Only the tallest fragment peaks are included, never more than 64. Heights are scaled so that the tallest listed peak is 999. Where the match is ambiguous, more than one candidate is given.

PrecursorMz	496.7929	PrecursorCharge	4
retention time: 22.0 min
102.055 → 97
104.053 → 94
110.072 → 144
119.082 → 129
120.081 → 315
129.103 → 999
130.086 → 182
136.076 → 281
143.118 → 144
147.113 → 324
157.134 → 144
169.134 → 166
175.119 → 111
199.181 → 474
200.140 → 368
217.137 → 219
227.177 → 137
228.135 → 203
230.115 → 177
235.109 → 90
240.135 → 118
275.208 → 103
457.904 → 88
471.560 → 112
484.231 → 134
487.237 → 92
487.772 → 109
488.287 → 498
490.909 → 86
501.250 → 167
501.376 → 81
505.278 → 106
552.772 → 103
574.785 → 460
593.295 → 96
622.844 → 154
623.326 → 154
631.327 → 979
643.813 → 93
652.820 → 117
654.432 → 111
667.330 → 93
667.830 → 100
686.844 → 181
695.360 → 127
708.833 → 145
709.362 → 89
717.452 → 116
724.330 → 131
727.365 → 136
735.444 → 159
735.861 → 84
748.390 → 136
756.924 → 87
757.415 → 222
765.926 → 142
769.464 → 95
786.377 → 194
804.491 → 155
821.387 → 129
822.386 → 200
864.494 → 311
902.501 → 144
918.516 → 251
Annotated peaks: 147.11 y1+, 275.21 y2+, 501.38 y4+, 717.45 y6+, 804.49 y7+, 918.52 y8+, 765.93 y13++, 227.18 b2+, 129.10 y1-H2O+, 130.09 y1-NH3+, 756.92 y13-H2O++, 757.42 y13-NH3++, 199.18 a2+, 102.06 immonium E
ID: LLNIQKENLNSSEIIKK, probability 0.99
Theoretical neutral mass: 1983.1364 Da
Mass error: +3.0 ppm
Matched intensity: 28%
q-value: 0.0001
Protein match: MnmC-like methyltransferase domain-containing protein (MMP0703, Q6LZC6)
Protein positions: 316-332
Species: Methanococcus maripaludis
Order not shown by the fragments: N3-I4, Q5-L9, S12-E13

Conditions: Organisms in this study: Nitratidesulfovibrio vulgaris str. Hildenborough and Methanococcus maripaludis S2. Proteolysis was carried out with trypsin. Acquired on Orbitrap Exploris 480 with HCD.